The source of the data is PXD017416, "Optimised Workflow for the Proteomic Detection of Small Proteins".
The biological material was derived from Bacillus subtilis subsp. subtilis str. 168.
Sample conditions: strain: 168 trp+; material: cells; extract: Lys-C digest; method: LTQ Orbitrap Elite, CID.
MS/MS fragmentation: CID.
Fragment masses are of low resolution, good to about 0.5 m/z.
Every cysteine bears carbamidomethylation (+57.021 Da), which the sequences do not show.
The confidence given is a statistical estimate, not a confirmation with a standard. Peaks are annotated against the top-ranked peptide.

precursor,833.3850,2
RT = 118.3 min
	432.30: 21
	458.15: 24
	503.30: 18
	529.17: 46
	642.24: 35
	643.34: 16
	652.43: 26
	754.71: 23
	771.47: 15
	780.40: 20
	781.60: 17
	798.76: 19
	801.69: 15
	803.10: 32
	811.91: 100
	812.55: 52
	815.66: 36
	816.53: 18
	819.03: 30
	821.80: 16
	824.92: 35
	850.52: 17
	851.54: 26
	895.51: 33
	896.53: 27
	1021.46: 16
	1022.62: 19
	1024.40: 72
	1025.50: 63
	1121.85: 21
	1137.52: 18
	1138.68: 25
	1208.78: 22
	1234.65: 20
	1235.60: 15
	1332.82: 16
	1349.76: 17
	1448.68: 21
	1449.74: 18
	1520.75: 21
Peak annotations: [(432.30, "y4"), (458.15, "b4"), (529.17, "b5"), (642.24, "b6"), (643.34, "b6 13C"), (652.43, "y6"), (754.71, "y14^2"), (771.47, "b7"), (780.40, "y7"), (895.51, "y8"), (1024.40, "y9"), (1137.52, "y10"), (1208.78, "y11"), (1234.65, "b11"), (1235.60, "b11 13C"), (1349.76, "b12"), (1448.68, "b13"), (1449.74, "b13 13C")]
Top hit: [Carbamyl]-DIADAIEDQGYDVAK
P(correct): 0.90
Monoisotopic mass: 1664.7530 Da; Explained intensity: 42%; Bond coverage: 10 of 14; Protein: Copper chaperone CopZ (copZ, O32221); Residues: 55-69; Organism: Bacillus subtilis; Neutral mass: 1664.755 Da; Order not fixed by the main ion series: I2-D4, G10-Y11, A14-K15